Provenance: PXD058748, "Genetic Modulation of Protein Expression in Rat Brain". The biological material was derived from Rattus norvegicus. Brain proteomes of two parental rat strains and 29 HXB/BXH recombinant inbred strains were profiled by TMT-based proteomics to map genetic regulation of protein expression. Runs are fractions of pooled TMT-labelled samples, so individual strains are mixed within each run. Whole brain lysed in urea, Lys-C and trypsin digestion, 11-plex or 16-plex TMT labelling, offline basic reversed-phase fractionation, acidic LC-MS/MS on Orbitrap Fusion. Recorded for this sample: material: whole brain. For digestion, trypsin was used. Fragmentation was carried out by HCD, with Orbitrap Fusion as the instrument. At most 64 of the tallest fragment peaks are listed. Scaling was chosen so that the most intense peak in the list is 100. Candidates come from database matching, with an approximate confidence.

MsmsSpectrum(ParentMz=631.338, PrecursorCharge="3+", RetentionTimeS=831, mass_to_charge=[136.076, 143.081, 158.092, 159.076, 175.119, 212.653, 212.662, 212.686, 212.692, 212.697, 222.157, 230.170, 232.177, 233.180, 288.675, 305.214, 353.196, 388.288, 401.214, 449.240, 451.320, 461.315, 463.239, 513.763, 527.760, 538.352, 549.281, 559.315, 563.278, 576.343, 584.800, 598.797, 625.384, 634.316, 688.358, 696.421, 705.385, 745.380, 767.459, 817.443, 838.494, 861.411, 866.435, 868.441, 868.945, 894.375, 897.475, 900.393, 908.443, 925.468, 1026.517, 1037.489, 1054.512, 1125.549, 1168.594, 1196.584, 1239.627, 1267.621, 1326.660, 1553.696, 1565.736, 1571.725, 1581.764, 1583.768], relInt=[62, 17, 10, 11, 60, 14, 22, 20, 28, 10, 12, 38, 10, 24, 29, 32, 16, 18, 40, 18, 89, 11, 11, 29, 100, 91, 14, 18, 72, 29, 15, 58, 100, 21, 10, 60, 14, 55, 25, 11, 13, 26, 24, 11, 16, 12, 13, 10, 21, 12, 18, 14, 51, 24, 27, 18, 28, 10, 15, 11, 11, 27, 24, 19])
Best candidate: (+304.21)-RDEGYEAAASSK(+304.21) (confidence 99%)
Mods: a TMTpro tag on the N-terminus and a TMTpro tag on K12
Molecular formula: C68[13C]14H132N18[15N]4O28
Matched intensity: 66%
Cleavages seen: 10 of 11
Protein: U4/U6.U5 tri-snRNP-associated protein 1 (Sart1, Q5XIW8)
Location: 98-109
Species: Rattus norvegicus
Order taken from the database: G4-Y5
Explained peaks:
451.320,y1
538.352,y2
625.384,y3
696.421,y4
767.459,y5
838.494,y6
461.315,b1
576.343,b2
288.675,b2 2+
705.385,b3
353.196,b3 2+
925.468,b5
463.239,b5 2+
1054.512,b6
527.760,b6 2+
1125.549,b7
563.278,b7 2+
1196.584,b8
598.797,b8 2+
1267.621,b9
634.316,b9 2+
559.315,b2-NH3
688.358,b3-NH3
745.380,b4-NH3
908.443,b5-NH3
1037.489,b6-NH3
897.475,a5
1026.517,a6
1168.594,a8
1239.627,a9
143.081,int AA
159.076,int AS
136.076,Imm-Y
305.214,intact tag